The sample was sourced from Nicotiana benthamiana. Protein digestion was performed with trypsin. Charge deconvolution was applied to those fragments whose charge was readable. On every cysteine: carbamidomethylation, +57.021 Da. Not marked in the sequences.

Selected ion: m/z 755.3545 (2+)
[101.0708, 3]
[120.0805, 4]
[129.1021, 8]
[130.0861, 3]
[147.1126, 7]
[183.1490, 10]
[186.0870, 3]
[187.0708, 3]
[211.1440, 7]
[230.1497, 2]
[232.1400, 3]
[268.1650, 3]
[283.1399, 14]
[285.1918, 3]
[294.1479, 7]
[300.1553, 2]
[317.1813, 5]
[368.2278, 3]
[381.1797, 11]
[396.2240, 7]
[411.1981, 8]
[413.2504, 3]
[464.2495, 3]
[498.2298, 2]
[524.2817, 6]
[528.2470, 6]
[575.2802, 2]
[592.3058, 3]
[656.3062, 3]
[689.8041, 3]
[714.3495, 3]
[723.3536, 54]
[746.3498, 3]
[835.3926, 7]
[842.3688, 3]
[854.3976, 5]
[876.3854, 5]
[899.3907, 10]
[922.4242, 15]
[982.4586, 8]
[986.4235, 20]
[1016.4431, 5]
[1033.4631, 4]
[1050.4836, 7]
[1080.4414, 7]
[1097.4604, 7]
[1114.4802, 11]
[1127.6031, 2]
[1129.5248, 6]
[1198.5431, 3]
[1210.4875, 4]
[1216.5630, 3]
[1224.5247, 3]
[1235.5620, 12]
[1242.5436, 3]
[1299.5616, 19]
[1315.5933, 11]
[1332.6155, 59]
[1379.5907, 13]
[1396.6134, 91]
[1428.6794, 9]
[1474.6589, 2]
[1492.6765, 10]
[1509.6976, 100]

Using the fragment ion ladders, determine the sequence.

The precursor has m/z 755.3545 and charge 2+, which gives a neutral mass of 1508.694 Da.

Take water plus a proton (19.018) as the start and read the y series from the C-terminus:
y1 147.1126: +128.0948 = K
y2 294.1479: +147.0353 = M(+15.99)
y3 381.1797: +87.0318 = S
y4 528.2470: +147.0673 = F
y5 656.3062: +128.0592 = Q
y(n) 842.3688: +186.0626 = a gap that could be W, or A + D, or E + G
y(n) 899.3907: +57.0219 = G
y(n) 986.4235: +87.0328 = S
y(n) 1114.4802: +128.0567 = Q
y(n) 1242.5436: +128.0634 = Q
y(n) 1299.5616: +57.0180 = G
y(n) 1396.6134: +97.0518 = P
Between the last y ion and the whole peptide (MH+): 113.09 = L/I

We read the b series from the N-terminus, starting from a proton (1.007):
b2 211.1440: +210.1367 = a gap that could be L/I + P
b3 268.1650: +57.0210 = G
b4 396.2240: +128.0590 = Q
b5 524.2817: +128.0577 = Q
b(n) 854.3976: +330.1159 = a gap of unknown composition
b(n) 982.4586: +128.0610 = Q
b(n) 1129.5248: +147.0662 = F
b(n) 1216.5630: +87.0382 = S
From the final b ion to the full peptide (MH+, water subtracted): 275.13 = a gap that could be F + Q, or K + M(+15.99)

So far the sequence reads LPGQQSG(186.0626 Da)QFSM(ox)K, with masses in place of the unread parts. L stands for leucine or isoleucine, which have the same mass.

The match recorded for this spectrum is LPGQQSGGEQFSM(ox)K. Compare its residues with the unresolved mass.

- GE: calculated 186.064, observed 186.0626
Its calculated mass is 1508.693 Da, and the precursor gives 1508.694.

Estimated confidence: 99%
Matched peaks:
147.1126  y1
294.1479  y2
381.1797  y3
528.2470  y4
656.3062  y5
842.3688  y7
899.3907  y8
986.4235  y9
1114.4802  y10
1242.5436  y11
1299.5616  y12
1396.6134  y13
211.1440  b2
268.1650  b3
396.2240  b4
524.2817  b5
854.3976  b9
982.4586  b10
1129.5248  b11
1216.5630  b12
129.1021  y1-H2O
130.0861  y1-NH3
230.1497  y2-CH4SO
317.1813  y3-CH4SO
464.2495  y4-CH4SO
592.3058  y5-CH4SO
835.3926  y8-CH4SO
922.4242  y9-CH4SO
1050.4836  y10-CH4SO
1097.4604  y10-NH3
1224.5247  y11-H2O
1235.5620  y12-CH4SO
1332.6155  y13-CH4SO
1379.5907  y13-NH3
689.8041  y13-H2O²⁺
1198.5431  b12-H2O
183.1490  a2
368.2278  a4
723.3536  parent-CH4SO²⁺
746.3498  parent-H2O²⁺
1509.6976  parent
186.0870  int. GQ
187.0708  int. GE
283.1399  int. PGQ
411.1981  int. PGQQ
498.2298  int. PGQQS
101.0708  Q immonium
120.0805  F immonium